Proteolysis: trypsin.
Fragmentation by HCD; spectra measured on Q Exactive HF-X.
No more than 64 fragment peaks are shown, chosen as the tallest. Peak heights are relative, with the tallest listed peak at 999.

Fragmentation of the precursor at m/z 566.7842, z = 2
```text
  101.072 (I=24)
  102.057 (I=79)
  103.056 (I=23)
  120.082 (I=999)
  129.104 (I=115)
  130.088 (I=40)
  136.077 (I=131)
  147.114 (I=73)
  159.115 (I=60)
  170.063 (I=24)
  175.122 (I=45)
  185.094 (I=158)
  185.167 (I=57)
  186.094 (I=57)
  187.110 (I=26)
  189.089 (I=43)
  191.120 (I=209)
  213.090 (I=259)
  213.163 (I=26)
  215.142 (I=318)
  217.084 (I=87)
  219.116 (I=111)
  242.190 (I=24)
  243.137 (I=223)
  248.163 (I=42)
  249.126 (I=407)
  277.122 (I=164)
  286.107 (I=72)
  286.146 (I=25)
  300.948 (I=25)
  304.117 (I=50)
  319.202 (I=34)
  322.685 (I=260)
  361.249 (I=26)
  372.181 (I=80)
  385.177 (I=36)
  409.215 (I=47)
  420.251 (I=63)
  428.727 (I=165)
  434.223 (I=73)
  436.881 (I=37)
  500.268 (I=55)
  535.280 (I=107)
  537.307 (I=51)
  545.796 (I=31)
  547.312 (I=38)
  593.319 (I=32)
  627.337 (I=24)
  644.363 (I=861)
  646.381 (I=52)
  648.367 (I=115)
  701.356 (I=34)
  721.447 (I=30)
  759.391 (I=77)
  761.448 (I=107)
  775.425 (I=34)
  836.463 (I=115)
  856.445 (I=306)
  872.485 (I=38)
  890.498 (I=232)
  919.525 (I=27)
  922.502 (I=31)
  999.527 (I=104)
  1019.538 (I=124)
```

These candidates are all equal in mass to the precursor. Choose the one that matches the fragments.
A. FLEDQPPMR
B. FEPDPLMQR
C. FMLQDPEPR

B, namely FEPDPLMQR.

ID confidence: very strong
Labelled peaks: immonium Q 101.072 | immonium E 102.057 | immonium F 120.082 | y1 175.122 | int. PD-CO 185.094 | int. PD 213.090 | a2 249.126 | b2 277.122 | y5++ 322.685 | y7++ 428.727 | y3 434.223 | y4 547.312 | y5-NH3 627.337 | y5 644.363 | y6 759.391 | y7 856.445
Likely interfering peptide: IEELLDTTAK, charge 2, m/z 566.82; its peaks: y1 147.114 | b2 243.137 | y3 319.202 | b3 372.181 | y4 420.251 | y5 535.280 | y6 648.367 | y7 761.448 | y8 890.498 | y9 1019.538